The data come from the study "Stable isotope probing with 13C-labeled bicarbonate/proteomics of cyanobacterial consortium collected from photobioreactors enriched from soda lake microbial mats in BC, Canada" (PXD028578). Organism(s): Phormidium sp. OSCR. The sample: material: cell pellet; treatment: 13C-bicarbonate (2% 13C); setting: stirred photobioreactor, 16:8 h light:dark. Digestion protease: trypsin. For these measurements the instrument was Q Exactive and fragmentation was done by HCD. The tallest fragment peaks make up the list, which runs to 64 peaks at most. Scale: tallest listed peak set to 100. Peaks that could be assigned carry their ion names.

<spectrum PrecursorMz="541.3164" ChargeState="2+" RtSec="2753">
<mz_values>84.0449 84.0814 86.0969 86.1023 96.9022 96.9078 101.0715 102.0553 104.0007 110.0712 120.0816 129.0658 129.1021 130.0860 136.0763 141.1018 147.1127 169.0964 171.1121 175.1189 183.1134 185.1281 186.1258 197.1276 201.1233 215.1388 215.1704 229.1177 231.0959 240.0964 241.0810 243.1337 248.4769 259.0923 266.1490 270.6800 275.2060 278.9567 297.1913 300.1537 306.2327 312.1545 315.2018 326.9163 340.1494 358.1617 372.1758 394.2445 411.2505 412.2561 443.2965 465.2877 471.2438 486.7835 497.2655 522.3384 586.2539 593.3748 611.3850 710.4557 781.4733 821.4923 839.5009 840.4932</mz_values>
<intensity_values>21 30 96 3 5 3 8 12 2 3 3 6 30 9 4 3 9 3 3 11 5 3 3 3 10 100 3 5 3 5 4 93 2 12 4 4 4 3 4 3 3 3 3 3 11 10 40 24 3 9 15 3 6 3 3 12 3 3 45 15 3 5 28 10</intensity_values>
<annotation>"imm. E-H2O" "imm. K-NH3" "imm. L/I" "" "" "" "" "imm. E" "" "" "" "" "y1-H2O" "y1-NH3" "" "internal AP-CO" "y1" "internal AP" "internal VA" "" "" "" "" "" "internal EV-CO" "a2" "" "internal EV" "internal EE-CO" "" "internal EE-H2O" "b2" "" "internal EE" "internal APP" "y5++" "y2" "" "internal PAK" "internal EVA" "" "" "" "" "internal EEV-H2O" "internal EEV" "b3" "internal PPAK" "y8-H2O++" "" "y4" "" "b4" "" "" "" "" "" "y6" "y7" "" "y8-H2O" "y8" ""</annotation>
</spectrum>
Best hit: LEEVAPPAKK
Match confidence: 99%
Next best: none
PTMs: none | Formula: C49H84N12O15 | Calculated mass: 1080.6179 Da | Precursor error: +0.3 ppm | Explained intensity: 83% | Backbone bonds with an ion: 7 of 9 | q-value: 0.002 | Specificity: one end was not made by the enzyme | Stretches of unproven order: L1-E2, P7-A8